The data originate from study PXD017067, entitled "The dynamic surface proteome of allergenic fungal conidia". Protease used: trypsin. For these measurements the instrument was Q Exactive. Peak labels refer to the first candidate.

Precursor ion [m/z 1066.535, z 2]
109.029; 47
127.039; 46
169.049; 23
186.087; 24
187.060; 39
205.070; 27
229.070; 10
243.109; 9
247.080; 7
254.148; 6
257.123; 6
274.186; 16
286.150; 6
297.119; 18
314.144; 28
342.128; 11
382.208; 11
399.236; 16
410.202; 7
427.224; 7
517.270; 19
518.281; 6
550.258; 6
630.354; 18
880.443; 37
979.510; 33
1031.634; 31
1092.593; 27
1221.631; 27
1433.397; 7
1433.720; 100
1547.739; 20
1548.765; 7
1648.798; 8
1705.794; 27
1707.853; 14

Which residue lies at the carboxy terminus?
Arginine, symbol R.

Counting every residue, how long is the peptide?
20 residues.

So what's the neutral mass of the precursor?
2131.055 Da, where the mass equals 2 times (m/z − 1.00728).

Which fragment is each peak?
186.087 → b2
243.109 → internal NAG
257.123 → b3
274.186 → y2
286.150 → a4
297.119 → b4-NH3
314.144 → b4
342.128 → internal PDE
399.236 → a5
410.202 → b5-NH3
427.224 → b5
517.270 → y4
630.354 → y5
880.443 → y7
979.510 → y8
1092.593 → y9
1221.631 → y10
1433.720 → y12
1547.739 → y13
1648.798 → y14

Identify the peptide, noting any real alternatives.
1) ANAGIGTNPDEIVSYINEVR [very strong, 99%]

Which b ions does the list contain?
b2, b3, b4 and b5.

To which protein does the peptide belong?
Probable glucan endo-1,3-beta-glucosidase eglC (eglC, Q4WG16, Aspergillus fumigatus), residues 140 to 159.

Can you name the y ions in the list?
y2, y4, y5, y7, y8, y9, y10, y12, y13 and y14.